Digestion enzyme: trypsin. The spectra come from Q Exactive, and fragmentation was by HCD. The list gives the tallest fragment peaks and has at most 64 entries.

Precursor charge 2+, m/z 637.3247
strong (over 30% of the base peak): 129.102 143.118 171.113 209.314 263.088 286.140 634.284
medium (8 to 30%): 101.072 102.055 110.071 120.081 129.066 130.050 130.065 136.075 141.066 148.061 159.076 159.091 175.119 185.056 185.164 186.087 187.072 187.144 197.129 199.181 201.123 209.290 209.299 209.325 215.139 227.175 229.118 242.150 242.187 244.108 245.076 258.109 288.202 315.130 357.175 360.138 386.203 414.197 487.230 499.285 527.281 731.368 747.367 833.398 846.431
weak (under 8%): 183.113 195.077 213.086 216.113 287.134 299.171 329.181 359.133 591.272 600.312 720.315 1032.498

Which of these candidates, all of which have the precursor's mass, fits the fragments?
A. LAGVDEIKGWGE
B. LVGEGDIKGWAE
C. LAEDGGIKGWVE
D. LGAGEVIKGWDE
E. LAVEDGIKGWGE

The answer is D, LGAGEVIKGWDE. How many b and y ions match? 3 for A, 1 for B, 1 for C, 10 for D and 1 for E.

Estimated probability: 0.99
Assignments: 171.113 [b2], 634.284 [y5], 286.140 [int GEV], 143.118 [a2], 263.088 [y2], 148.061 [y1], 747.367 [y6], 102.055 [imm E], 258.109 [int AGE], 130.050 [y1-H2O], 315.130 [int GAGE], 159.091 [imm W], 487.230 [int KGWD], 242.150 [b3], 527.281 [b6], 245.076 [y2-H2O], 846.431 [y7], 499.285 [a6], 357.175 [int AGEV], 186.087 [int GAG], 359.133 [int GWD], 299.171 [b4], 1032.498 [y9]